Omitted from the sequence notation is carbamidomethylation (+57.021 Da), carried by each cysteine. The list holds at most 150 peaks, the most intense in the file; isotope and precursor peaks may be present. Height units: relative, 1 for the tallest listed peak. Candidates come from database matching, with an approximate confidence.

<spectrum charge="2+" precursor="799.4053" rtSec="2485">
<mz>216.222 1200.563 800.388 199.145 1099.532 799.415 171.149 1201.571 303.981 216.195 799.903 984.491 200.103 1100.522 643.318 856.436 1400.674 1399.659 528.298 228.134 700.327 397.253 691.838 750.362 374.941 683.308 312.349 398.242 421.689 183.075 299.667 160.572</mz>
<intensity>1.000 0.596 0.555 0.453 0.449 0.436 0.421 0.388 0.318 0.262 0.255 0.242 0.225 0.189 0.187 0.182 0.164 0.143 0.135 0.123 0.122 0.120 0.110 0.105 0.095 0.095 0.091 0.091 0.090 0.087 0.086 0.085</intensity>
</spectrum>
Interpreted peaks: 397.253 (y_3 +HLK); 528.298 (y_4 +M); 643.318 (y_5 +D); 856.436 (y_7 +NV); 984.491 (y_9 +GA); 1099.532 (y_10 +D); 1200.563 (y_11 +T); 1399.659 (y_13 +AQ); 700.327 (y_13++); 199.145 (b_2 +VV); 398.242 (b_4 +AQ); 171.149 (a_2); 200.103 (internal AQ); 1201.571 (y_11 isotope); 1400.674 (y_13 isotope)
What it could be: {"VVAQTDGANVDMHLK": "confident"}
Modifications: none; Share of listed intensity explained: 50%; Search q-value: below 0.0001; Protein: Gap junction alpha-1 protein (GJA1, P18246); Location: 115-129; Organism: Bos taurus; Precursor neutral mass: 1596.796 Da; Stretches of unproven order: A3-Q4, G7-A8, N9-V10, H13-K15

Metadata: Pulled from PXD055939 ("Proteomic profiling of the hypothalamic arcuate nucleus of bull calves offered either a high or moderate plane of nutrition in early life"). The sample is from Bos taurus. Recorded for this sample: material: hypothalamic arcuate nucleus. Digestion protease: trypsin. Fragment spectra were generated by HCD and measured on Q Exactive HF.